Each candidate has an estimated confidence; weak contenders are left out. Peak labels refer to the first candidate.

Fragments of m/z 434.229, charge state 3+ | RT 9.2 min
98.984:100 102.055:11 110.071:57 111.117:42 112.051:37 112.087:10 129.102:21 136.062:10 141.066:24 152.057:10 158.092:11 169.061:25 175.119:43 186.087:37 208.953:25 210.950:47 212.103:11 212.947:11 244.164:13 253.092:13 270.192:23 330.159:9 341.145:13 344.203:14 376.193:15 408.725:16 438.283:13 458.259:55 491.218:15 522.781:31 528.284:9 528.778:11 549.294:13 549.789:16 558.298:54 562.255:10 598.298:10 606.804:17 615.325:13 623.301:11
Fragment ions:
mz,ion
102.06,imm. E
112.09,imm. R-NH3
158.09,a2
169.06,b2-NH3
175.12,y1
186.09,b2
244.16,y3^2
344.20,y5^2
408.73,y6^2
458.26,y7^2
522.78,y8^2
549.29,y9-H2O^2
549.79,y9-NH3^2
558.30,y9^2
606.80,y10-NH3^2
615.33,y10^2
Call: ANAEVEAERRR
Estimated probability: 99%
Modified residues: none
Molecular formula: C51H89N21O19
Theoretical neutral mass: 1299.6644 Da
Bonds covered: 8 of 10
Source protein: Methyl-accepting chemotaxis protein (CCNA_00348, A0A0H3C535)
Protein positions: 272-282
Taxon: Caulobacter vibrioides
Neutral mass: 1299.665 Da
Stretches of unproven order: A7-E8

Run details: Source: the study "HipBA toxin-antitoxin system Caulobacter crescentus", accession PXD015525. The sample was obtained from Caulobacter vibrioides NA1000. Recorded for this sample: strain: NA1000; material: cells; genotype: wild type; time: exponential phase; medium: PYE; extract: SCX fraction, IMAC phosphopeptide enrichment. The proteins had been digested by trypsin. Instrument: Q Exactive; fragmentation: HCD.